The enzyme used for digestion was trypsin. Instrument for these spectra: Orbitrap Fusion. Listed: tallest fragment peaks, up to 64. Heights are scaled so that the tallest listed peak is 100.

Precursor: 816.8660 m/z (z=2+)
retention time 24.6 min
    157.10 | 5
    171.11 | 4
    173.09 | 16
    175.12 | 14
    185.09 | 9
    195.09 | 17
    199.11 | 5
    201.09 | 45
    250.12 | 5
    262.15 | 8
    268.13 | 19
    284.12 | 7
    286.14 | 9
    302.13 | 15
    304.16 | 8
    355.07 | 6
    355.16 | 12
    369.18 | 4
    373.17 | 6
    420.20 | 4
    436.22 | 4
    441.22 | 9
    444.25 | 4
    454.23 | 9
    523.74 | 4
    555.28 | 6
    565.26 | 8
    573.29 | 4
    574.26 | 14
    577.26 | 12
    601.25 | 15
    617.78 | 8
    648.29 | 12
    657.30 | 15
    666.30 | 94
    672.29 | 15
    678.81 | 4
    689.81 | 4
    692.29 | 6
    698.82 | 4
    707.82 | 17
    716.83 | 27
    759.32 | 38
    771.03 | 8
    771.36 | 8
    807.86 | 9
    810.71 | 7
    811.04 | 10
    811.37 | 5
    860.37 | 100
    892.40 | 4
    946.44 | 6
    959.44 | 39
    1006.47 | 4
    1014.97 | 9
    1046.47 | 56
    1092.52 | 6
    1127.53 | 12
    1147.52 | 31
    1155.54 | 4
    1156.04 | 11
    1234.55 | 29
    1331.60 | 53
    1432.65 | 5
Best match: AETPSTSVTSAC[+57.0215]HER
How sure: firm
Calculated monoisotopic mass: 1631.7209 Da
Matched intensity: 78%
Bond coverage: 13 of 14
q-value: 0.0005
Residues whose order the peaks leave open: A1-E2
Explained peaks:
860.37	y7
666.30	y12^2
1046.47	y9
1331.60	y12
201.09	b2
959.44	y8
759.32	y6
1147.52	y10
1234.55	y11
716.83	y13^2
268.13	int. TPS-H2O
707.82	y13-H2O^2
173.09	a2
302.13	b3
657.30	y12-H2O^2
672.29	y5
601.25	y4
175.12	y1
574.26	y10^2
286.14	int. TPS
185.09	int. PS
441.22	y3
807.86	precursor-H2O^2
565.26	y10-H2O^2
304.16	y2
617.78	y11^2
284.12	b3-H2O
373.17	int. PSTS
1432.65	y13
199.11	int. TP
157.10	int. PS-CO
523.74	y9^2
573.29	int. PSTSVT
171.11	int. TP-CO